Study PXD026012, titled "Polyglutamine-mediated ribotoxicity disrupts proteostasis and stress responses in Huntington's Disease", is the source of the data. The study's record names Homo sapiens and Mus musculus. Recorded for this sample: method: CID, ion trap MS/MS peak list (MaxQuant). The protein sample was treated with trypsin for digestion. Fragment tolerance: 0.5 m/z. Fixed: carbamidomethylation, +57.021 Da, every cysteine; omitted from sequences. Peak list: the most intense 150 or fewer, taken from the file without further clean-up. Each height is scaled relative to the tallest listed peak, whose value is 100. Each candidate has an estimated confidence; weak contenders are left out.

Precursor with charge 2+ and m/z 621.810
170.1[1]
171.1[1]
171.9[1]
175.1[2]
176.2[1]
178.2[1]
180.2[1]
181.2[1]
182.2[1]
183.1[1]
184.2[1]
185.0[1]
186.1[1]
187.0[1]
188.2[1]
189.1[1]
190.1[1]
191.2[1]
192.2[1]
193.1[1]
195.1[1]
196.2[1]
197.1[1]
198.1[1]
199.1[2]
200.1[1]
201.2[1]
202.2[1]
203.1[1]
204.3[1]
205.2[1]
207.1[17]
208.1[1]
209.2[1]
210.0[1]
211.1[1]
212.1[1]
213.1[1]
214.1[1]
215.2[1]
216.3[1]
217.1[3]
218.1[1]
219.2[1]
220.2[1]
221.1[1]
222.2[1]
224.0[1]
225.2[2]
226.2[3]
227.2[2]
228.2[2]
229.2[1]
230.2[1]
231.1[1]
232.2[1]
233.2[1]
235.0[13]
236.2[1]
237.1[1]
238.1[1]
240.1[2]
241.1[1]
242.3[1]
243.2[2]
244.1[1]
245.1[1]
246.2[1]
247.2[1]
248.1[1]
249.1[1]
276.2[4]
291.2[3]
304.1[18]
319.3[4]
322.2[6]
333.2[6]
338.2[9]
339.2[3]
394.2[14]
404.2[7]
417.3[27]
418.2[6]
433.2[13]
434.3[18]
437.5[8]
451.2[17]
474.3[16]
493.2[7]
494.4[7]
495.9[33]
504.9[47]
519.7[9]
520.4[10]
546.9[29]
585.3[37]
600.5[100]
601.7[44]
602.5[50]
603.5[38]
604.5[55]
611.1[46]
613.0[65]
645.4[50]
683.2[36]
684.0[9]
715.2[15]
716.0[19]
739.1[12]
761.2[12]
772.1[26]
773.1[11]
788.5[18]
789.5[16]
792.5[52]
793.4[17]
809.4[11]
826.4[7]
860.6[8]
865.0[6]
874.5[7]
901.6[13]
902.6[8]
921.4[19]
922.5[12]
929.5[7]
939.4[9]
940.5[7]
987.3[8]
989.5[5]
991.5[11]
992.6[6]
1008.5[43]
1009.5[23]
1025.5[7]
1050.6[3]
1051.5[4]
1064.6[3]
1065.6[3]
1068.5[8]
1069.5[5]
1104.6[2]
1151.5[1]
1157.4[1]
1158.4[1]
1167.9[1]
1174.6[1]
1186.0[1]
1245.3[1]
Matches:
1) SFSEFGK[Carbamyl]LER (probable)
Calculated mass: 1241.6041 Da
Cleavages seen: 7 of 9
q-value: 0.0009
Neutral mass: 1241.605 Da
Residues whose order the peaks leave open: S1-F2, G6-K7
Ion assignments: [(207.1, "a2"), (217.1, "b2-H2O"), (235.0, "b2"), (304.1, "y2 or b3-H2O"), (322.2, "b3"), (417.3, "y3"), (418.2, "y3 isotope"), (433.2, "b4-H2O"), (451.2, "b4"), (495.9, "y8-H2O^2+"), (504.9, "y8^2+"), (613.0, "parent-H2O^2+"), (645.4, "y5"), (792.5, "y6"), (793.4, "y6 isotope"), (809.4, "b7-NH3"), (826.4, "b7"), (921.4, "y7 or b8-H2O"), (939.4, "b8"), (940.5, "b8 isotope"), (991.5, "y8-NH3"), (992.6, "y8-NH3 isotope"), (1008.5, "y8"), (1009.5, "y8 isotope"), (1050.6, "b9-H2O"), (1051.5, "b9-NH3"), (1068.5, "b9"), (1069.5, "b9 isotope")]